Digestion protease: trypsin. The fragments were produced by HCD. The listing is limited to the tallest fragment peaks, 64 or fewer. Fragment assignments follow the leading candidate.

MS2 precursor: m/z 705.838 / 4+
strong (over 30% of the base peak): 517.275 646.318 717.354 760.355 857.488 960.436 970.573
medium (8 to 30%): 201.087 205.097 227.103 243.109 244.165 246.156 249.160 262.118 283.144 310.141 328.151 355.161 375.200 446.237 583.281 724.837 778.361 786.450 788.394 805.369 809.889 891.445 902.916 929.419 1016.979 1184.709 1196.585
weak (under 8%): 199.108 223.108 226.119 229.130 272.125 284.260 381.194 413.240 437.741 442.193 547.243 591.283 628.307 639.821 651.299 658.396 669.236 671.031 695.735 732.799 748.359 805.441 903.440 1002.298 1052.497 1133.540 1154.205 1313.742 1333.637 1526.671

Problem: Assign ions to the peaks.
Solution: {"246.156": "y2 +AR", "375.200": "y3 +E", "446.237": "y4 +A", "517.275": "y5 +A", "646.318": "y6 +E", "717.354": "y7 +A", "788.394": "y8 +A", "929.419": "b7", "1196.585": "b10 +APV", "1333.637": "b11 +H", "724.837": "b12++ +D", "760.355": "b13++ +A", "809.889": "b14++ +V", "902.916": "b16++ +AD", "960.436": "b17++ +D", "1016.979": "b18++ +I", "1052.497": "b19++ +A", "229.130": "y2-NH3", "628.307": "y6-H2O", "283.144": "a2", "201.087": "internal AE", "272.125": "internal AAE"}

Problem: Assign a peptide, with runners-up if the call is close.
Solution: {"FYYSRPDAPVHDAVADDIAAEAAEAR": "almost certain"}

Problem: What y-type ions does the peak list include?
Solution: y2, y3, y4, y5, y6, y7 and y8.

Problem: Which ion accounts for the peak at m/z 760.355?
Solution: m/z: 760.355 | Ion: b13++ | Description: the first 13 residues (FYYSRPDAPVHDA), charge 2+